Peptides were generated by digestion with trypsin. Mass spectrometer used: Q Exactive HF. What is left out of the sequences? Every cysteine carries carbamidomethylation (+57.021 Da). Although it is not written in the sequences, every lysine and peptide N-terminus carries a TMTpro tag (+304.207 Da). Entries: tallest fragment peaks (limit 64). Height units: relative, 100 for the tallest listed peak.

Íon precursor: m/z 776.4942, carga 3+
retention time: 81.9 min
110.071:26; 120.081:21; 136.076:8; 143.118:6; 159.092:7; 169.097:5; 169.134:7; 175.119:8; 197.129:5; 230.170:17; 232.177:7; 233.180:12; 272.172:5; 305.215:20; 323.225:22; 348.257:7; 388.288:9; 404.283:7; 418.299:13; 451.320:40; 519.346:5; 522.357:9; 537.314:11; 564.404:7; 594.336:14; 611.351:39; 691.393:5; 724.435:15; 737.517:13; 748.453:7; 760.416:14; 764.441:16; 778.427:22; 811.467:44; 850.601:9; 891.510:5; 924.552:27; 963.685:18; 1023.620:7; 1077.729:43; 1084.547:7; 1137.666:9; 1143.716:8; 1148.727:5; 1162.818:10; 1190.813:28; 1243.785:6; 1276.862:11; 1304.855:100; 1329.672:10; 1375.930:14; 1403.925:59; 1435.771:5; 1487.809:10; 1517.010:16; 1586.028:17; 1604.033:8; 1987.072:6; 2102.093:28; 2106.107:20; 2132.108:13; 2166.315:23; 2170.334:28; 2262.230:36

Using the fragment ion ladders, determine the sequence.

Converting the precursor at m/z 776.4942 (3+) to neutral mass gives 2326.461 Da.

For the y series, read from the C-terminus and start from water plus a proton (19.018):
y1 451.320: +432.302 = K(+304.21)
y2 611.351: +160.031 = C(+57.02)
y3 724.435: +113.084 = L/I
y4 811.467: +87.032 = S
y5 924.552: +113.085 = L/I
y6 1023.620: +99.068 = V
y7 1137.666: +114.046 = N
Final y -> MH+: 1189.80 = a stretch that the mass alone does not identify

b series, N-terminal residue first, counted from a proton (1.007):
b1 737.517: +736.510 = K(+304.21) with the terminal +304.21
b2 850.601: +113.084 = L/I
b3 963.685: +113.084 = L/I
b4 1077.729: +114.044 = N
b5 1190.813: +113.084 = L/I
b6 1304.855: +114.042 = N
b7 1403.925: +99.070 = V
b8 1517.010: +113.085 = L/I
b9 1604.033: +87.023 = S
From the last b ion to the whole peptide (MH+ - H2O): 705.42 = a stretch that the mass alone does not identify

The sequence assigned to this spectrum is KLININVLSICK, and its computed mass is 2326.459 Da. The steps do not tell L from I, so the letters chosen there are not shown by the ladders.

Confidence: 99%
Assignments:
ion	m/z
whole tag	305.215
y1	451.320
y2	611.351
y3	724.435
b1	737.517
y4	811.467
b2	850.601
y5	924.552
b3	963.685
y6	1023.620
b4	1077.729
y7	1137.666
a5	1162.818
b5	1190.813
a6	1276.862
b6	1304.855
a7	1375.930
b7	1403.925
b8	1517.010
b9-18	1586.028
b9	1604.033